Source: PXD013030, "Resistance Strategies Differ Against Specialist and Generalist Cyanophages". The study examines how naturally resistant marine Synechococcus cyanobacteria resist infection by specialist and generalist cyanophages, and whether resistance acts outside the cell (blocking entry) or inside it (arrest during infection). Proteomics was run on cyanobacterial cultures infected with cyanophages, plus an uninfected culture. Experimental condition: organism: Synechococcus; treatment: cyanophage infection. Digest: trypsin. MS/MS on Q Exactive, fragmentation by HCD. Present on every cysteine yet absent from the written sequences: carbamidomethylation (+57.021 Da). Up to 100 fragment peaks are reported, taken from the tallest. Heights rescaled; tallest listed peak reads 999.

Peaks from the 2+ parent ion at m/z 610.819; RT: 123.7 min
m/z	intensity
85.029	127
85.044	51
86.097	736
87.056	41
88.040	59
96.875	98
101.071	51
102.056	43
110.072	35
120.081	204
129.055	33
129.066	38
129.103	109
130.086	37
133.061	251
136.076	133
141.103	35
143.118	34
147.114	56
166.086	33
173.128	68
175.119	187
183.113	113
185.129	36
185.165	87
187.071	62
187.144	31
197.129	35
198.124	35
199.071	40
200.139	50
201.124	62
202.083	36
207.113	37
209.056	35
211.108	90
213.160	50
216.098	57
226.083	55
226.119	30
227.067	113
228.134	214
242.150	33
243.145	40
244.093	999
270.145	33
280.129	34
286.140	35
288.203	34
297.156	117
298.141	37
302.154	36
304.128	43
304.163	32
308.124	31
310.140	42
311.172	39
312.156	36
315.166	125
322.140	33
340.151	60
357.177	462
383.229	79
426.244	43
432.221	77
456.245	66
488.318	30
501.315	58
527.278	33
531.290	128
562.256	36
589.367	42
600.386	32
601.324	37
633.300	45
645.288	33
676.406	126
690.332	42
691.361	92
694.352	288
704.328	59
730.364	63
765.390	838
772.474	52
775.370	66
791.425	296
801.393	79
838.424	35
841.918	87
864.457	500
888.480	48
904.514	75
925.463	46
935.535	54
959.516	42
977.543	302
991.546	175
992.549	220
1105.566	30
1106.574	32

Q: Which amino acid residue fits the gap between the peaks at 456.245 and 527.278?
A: Observed 71.033, residue mass 71.037, matched to alanine (A).

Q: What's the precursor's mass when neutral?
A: 1219.623 Da [(m/z − 1.00728) × 2].

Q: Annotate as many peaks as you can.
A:
mz,ion
244.093,b2
765.390,y6
86.097,imm(L/I)
864.457,y7
357.177,b3
977.543,y8
694.352,y5
175.119,y1
136.076,imm(Y)
531.290,y4
227.067,b2-17
185.165,internal LV-28
432.221,y3
456.245,b4
340.151,b3-17
88.040,a1
216.098,a2
226.083,b2-18
101.071,imm(Q)
213.160,internal LV
102.056,imm(E)
242.150,internal QL
527.278,b5
304.163,y2

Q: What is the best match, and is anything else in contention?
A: DQLVAYVQER [0.99]
Probably mixed in: LNSLDSTSIIR, 2+, precursor 609.84. Ions: b2 228.134, y2 288.203, b3 315.166, y4 488.318, y5 589.367, y7 791.425, y8 904.514, y9 991.546